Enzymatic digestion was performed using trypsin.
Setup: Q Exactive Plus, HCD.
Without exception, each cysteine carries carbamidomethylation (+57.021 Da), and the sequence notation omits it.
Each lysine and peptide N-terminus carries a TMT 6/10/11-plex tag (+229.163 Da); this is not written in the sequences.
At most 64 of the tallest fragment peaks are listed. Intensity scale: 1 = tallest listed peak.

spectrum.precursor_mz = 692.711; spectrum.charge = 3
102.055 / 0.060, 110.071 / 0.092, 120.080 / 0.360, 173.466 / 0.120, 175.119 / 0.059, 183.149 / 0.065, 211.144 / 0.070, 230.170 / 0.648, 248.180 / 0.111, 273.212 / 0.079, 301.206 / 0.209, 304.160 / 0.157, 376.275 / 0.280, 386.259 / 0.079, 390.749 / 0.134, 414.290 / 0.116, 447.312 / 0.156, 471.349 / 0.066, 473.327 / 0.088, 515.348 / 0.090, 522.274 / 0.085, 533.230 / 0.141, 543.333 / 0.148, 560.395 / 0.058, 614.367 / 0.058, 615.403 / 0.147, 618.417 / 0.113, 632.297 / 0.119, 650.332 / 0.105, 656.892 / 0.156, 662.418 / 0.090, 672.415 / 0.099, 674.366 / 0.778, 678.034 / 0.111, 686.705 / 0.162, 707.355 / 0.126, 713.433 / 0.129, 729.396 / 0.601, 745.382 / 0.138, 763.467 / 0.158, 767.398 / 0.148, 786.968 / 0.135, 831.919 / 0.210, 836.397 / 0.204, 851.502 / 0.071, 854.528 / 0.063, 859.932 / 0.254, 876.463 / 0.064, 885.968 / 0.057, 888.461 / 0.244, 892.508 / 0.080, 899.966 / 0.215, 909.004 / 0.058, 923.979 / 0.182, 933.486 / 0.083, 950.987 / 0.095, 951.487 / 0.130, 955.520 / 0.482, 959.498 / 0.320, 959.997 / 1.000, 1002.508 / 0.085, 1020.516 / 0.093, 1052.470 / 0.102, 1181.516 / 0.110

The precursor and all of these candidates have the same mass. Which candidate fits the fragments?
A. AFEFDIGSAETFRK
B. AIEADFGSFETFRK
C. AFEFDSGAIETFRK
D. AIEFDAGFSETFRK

Answer B: AIEADFGSFETFRK.

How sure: 0.99
Annotation:
| m/z | ion |
|---|---|
| 102.055 | immonium E |
| 120.080 | immonium F |
| 230.170 | whole tag |
| 273.212 | a1 |
| 301.206 | b1 |
| 376.275 | y1 |
| 390.749 | y4^2 |
| 414.290 | b2 |
| 543.333 | b3 |
| 614.367 | b4 |
| 662.418 | y3-NH3 |
| 674.366 | y9^2 |
| 686.705 | precursor-H2O^3 |
| 729.396 | b5 |
| 763.467 | y4-NH3 |
| 767.398 | y11^2 |
| 831.919 | y12^2 |
| 876.463 | b6 |
| 888.461 | y13^2 |
| 892.508 | y5-NH3 |
| 933.486 | b7 |
| 1002.508 | b8-H2O |
| 1020.516 | b8 |